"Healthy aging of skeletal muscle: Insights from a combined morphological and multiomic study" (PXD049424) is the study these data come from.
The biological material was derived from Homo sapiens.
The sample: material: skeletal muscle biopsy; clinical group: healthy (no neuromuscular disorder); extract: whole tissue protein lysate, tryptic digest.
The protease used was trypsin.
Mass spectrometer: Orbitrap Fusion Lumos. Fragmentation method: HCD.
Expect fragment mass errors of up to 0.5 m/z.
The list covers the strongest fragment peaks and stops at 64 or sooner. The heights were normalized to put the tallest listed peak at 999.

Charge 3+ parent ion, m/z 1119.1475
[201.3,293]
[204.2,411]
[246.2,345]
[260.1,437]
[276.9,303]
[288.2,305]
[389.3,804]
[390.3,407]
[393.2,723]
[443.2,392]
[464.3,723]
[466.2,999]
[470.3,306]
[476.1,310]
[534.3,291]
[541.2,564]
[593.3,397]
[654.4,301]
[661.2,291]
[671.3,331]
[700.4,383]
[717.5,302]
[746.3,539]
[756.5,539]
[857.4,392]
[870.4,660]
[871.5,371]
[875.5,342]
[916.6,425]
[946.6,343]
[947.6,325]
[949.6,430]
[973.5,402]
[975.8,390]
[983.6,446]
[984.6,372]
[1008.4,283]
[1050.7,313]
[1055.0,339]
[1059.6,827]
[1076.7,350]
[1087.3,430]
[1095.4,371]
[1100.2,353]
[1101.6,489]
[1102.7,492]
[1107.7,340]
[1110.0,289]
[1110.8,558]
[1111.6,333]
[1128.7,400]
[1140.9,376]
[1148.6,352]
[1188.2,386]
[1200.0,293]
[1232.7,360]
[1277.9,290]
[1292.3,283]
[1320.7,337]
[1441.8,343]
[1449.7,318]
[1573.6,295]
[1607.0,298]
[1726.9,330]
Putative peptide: MKEEEVEALM(+15.99)AGQEDSNGC(+305.07)INYEAFVK
Confidence: 80%
Close rivals: anything else (20%)
Measured neutral mass: 3354.421 Da
Fragment annotation: y2 = 246.2; b2 = 260.1; b3 = 389.3; y3 = 393.2; y4 = 464.3; y5 = 593.3; b6 = 746.3; y6 = 756.5; y7 = 870.4; y7+i = 871.5; b7 = 875.5; b8 = 946.6; y8 = 983.6; b9 = 1059.6; b21-NH3^2 = 1292.3; b14-H2O = 1573.6